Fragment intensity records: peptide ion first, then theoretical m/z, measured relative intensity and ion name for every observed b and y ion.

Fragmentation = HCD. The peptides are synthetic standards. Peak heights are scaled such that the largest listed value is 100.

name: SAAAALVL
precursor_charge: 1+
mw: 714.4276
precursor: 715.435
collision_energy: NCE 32
mz: [584.340, 485.272, 372.188, 301.151, 231.170, 230.114, 159.076]
relInt: [12, 62, 100, 39, 6, 24, 5]
annotation: ["b7", "b6", "b5", "b4", "y2", "b3", "b2"]

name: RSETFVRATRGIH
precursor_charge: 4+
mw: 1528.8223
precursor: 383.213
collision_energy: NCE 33
mz: [687.368, 654.368, 643.852, 621.299, 583.331, 579.331, 528.807, 524.780, 474.231, 458.925, 455.272, 421.230, 405.738, 402.223, 386.556, 373.183, 352.874, 327.688, 326.182, 303.851, 292.169, 269.161, 244.140, 156.077]
relInt: [5, 6, 4, 6, 4, 12, 10, 3, 22, 9, 8, 30, 1, 18, 8, 27, 1, 3, 4, 3, 1, 3, 13, 100]
annotation: ["y12^2+", "y6", "y11^2+", "b5", "y5", "y10^2+", "y9^2+", "b9^2+", "b4", "b12^3+", "y8^2+", "b11^3+", "y7^2+", "b10^3+", "y10^3+", "b3", "y9^3+", "y6^2+", "y3", "y8^3+", "y5^2+", "y2", "b2", "y1"]

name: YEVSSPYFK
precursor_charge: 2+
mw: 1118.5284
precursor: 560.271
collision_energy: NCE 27
mz: [956.472, 827.430, 728.361, 663.298, 641.329, 554.297, 457.245, 392.182, 294.181, 293.113, 147.113]
relInt: [18, 100, 49, 1, 12, 16, 1, 6, 5, 86, 3]
annotation: ["y8", "y7", "y6", "b6", "y5", "y4", "y3", "b3", "y2", "b2", "y1"]

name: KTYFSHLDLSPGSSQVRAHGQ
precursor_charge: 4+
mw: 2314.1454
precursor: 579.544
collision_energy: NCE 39
mz: [1210.592, 1123.560, 1105.568, 1026.508, 992.484, 969.486, 888.443, 882.454, 877.457, 795.422, 776.397, 764.373, 719.855, 667.363, 662.342, 645.330, 627.314, 605.800, 596.803, 592.631, 583.293, 568.295, 563.620, 562.284, 553.287, 540.282, 513.757, 496.745, 485.247, 480.239, 441.731, 412.194, 398.215, 382.690, 375.192, 369.194, 341.157, 230.150, 204.098, 147.076]
relInt: [6, 35, 4, 31, 4, 17, 4, 23, 4, 29, 6, 21, 4, 29, 4, 2, 12, 27, 8, 2, 4, 25, 4, 100, 21, 4, 10, 27, 15, 6, 10, 10, 4, 15, 8, 4, 21, 6, 33, 83]
annotation: ["y12", "y11", "b9", "y10", "b8", "y9", "y17^2+", "y8", "b7", "y7", "y15^2+", "b6", "y14^2+", "y6", "y13^2+", "b11^2+", "b5", "y12^2+", "b10^2+", "y17^3+", "b16^3+", "y5", "y16^3+", "y11^2+", "b9^2+", "b4", "y10^2+", "b8^2+", "y9^2+", "y14^3+", "y8^2+", "y4", "y7^2+", "b6^2+", "y11^3+", "b9^3+", "y3", "b2", "y2", "y1"]

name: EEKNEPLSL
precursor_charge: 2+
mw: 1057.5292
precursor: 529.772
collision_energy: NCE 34
mz: [927.442, 840.410, 800.451, 727.326, 630.273, 501.230, 464.225, 429.271, 387.187, 364.167, 332.218, 315.640, 259.092, 219.134, 132.102]
relInt: [18, 48, 2, 17, 98, 9, 3, 12, 6, 8, 2, 5, 2, 100, 69]
annotation: ["b8", "b7", "y7", "b6", "b5", "b4", "b8^2+", "y4", "b3", "b6^2+", "y3", "b5^2+", "b2", "y2", "y1"]

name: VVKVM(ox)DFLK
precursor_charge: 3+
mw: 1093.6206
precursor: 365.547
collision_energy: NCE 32
mz: [896.491, 768.396, 688.370, 669.328, 522.292, 498.283, 448.749, 426.307, 407.265, 327.239, 260.197, 199.144, 147.113]
relInt: [16, 100, 5, 39, 26, 18, 71, 2, 43, 12, 27, 6, 88]
annotation: ["y7", "y6", "b6", "y5", "y4", "y8^2+", "y7^2+", "b4", "y3", "b3", "y2", "b2", "y1"]

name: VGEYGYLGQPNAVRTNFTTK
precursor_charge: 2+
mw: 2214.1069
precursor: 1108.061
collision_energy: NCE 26
mz: [1433.750, 1248.670, 967.452, 965.495]
relInt: [60, 100, 40, 20]
annotation: ["y13", "y11", "b9", "y17^2+"]

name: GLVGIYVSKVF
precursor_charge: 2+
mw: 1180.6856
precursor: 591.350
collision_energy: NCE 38
mz: [1016.614, 917.545, 742.413, 702.419, 603.350, 579.350, 480.282, 440.287, 393.250, 371.710, 327.203, 270.181, 265.155, 171.113, 166.086]
relInt: [2, 2, 6, 2, 6, 13, 44, 2, 32, 2, 16, 25, 17, 100, 37]
annotation: ["b10", "b9", "y6", "b7", "b6", "y5", "y4", "b5", "y3", "y6^2+", "b4", "b3", "y2", "b2", "y1"]

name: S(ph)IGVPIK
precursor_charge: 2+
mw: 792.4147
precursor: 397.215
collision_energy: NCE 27
mz: [626.424, 513.340, 456.318, 357.250, 338.111, 313.715, 281.090, 260.197, 147.113]
relInt: [11, 100, 10, 53, 2, 1, 2, 3, 10]
annotation: ["y6", "y5", "y4", "y3", "b3", "y6^2+", "b2", "y2", "y1"]

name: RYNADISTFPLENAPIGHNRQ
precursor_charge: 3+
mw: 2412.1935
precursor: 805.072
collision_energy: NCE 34
mz: [1521.733, 1407.690, 1345.697, 1278.648, 1248.644, 1135.560, 1068.511, 1006.518, 990.500, 930.468, 921.442, 892.475, 821.438, 820.395, 733.363, 724.385, 673.352, 620.279, 611.301, 554.279, 505.252, 446.741, 417.220, 411.222, 367.185, 306.154, 303.178, 147.076]
relInt: [5, 5, 26, 4, 12, 13, 62, 30, 5, 5, 38, 21, 100, 8, 17, 14, 8, 52, 31, 9, 5, 8, 12, 19, 6, 5, 5, 27]
annotation: ["b13", "b12", "y12", "b11", "y11", "y10", "b9", "y9", "y18^2+", "b17^2+", "b8", "y8", "y7", "b7", "b6", "y6", "y12^2+", "b5", "y5", "y4", "b4", "y8^2+", "y3", "y7^2+", "b6^2+", "y5^2+", "y2", "y1"]

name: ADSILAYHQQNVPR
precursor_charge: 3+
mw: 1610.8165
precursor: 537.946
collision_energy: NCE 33
mz: [1225.644, 1112.560, 1041.522, 878.459, 770.897, 741.400, 713.383, 669.867, 613.325, 556.783, 521.265, 485.283, 439.733, 387.187, 371.240, 274.103, 272.172, 187.071, 175.119]
relInt: [3, 8, 11, 21, 8, 35, 25, 11, 100, 39, 29, 8, 47, 3, 4, 16, 22, 24, 4]
annotation: ["y10", "y9", "y8", "y7", "y13^2+", "y6", "y12^2+", "y11^2+", "y10^2+", "y9^2+", "y8^2+", "y4", "y7^2+", "b4", "y3", "b3", "y2", "b2", "y1"]